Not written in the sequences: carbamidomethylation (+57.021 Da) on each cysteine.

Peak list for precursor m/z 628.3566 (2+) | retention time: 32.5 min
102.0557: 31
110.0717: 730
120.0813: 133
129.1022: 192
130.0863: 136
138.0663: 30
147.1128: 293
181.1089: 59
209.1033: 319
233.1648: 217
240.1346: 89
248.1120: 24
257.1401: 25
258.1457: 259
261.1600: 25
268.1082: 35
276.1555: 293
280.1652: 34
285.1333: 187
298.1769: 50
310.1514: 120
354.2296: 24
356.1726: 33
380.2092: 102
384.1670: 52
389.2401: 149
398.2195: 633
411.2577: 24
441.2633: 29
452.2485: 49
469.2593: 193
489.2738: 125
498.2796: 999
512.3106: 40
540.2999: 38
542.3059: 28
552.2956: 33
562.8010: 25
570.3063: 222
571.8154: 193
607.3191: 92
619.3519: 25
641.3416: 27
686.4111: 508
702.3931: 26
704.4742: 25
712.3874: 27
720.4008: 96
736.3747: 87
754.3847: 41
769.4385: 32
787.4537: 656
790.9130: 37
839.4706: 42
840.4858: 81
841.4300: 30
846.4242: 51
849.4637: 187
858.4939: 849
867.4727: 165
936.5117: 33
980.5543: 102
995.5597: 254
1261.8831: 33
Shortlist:
1. IFHATPSIIEK | 0.99
PTMs: none
Molecular formula: C59H94N14O16
Mass error: +1.1 ppm
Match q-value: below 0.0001
Species: Sordaria macrospora
Residues whose order the peaks leave open: P6-S7
Assignments: {"102.0557": "Imm-E", "110.0717": "Imm-H", "120.0813": "Imm-F", "129.1022": "y1-H2O", "130.0863": "y1-NH3", "147.1128": "y1", "181.1089": "int(HA-CO)", "209.1033": "int(HA)", "233.1648": "a2", "257.1401": "int(FH-CO)", "258.1457": "y2-H2O", "261.1600": "b2", "276.1555": "y2", "280.1652": "int(PSI-H2O)", "285.1333": "int(FH)", "298.1769": "int(PSI)", "310.1514": "int(HAT)", "356.1726": "int(FHA)", "380.2092": "b3-H2O", "389.2401": "y3", "398.2195": "b3", "411.2577": "int(PSII)", "441.2633": "a4", "469.2593": "b4", "489.2738": "y9-H2O++", "498.2796": "y9++", "540.2999": "int(PSIIE)", "542.3059": "a5", "552.2956": "b5-H2O", "570.3063": "b5", "571.8154": "y10++", "619.3519": "p-H2O++", "686.4111": "y6", "736.3747": "b7-H2O", "754.3847": "b7", "769.4385": "y7-H2O", "787.4537": "y7", "840.4858": "y8-H2O", "849.4637": "b8-H2O", "858.4939": "y8", "867.4727": "b8", "980.5543": "b9", "995.5597": "y9"}

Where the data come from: The sample was obtained from Sordaria macrospora. The enzyme used for digestion was trypsin.